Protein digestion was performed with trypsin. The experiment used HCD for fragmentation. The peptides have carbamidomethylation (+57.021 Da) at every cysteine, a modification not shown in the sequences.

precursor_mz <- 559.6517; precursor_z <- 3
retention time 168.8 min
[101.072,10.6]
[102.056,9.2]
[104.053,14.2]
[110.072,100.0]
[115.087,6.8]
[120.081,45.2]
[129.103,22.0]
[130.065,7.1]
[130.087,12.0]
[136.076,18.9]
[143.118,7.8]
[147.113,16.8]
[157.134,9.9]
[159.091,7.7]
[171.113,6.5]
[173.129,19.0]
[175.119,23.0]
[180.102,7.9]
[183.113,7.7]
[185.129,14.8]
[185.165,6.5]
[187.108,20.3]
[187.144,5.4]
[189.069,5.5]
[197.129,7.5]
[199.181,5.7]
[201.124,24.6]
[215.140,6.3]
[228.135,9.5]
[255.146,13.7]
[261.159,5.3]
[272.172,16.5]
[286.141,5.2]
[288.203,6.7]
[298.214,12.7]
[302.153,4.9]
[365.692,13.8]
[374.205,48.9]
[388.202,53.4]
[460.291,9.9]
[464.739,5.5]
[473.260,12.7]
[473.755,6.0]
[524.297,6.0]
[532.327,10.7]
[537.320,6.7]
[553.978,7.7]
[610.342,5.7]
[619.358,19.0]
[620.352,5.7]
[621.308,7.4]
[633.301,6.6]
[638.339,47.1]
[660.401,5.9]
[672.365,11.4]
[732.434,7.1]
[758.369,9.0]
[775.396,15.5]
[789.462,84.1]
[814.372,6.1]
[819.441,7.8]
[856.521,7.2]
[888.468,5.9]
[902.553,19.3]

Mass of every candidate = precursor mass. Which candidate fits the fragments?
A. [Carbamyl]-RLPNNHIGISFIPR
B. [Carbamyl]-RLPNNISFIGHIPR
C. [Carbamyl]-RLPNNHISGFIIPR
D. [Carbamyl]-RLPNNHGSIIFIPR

Answer: A

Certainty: confident
Fragment matches:
- immonium H, 110.07
- immonium F, 120.08
- internal IG-28, 143.12
- internal IG, 171.11
- internal IS-28, 173.13
- y(1), 175.12
- internal IS-18, 183.11
- internal IS, 201.12
- y(2)-17, 255.15
- internal FI, 261.16
- y(2), 272.17
- b(6)^2, 388.20
- b(8)-17^2, 464.74
- b(8)^2, 473.26
- b(4), 524.30
- y(4), 532.33
- prec-17^3, 553.98
- a(5), 610.34
- y(5), 619.36
- b(5)-17, 621.31
- b(5), 638.34
- y(6), 732.43
- b(6)-17, 758.37
- b(6), 775.40
- y(7), 789.46
- y(8), 902.55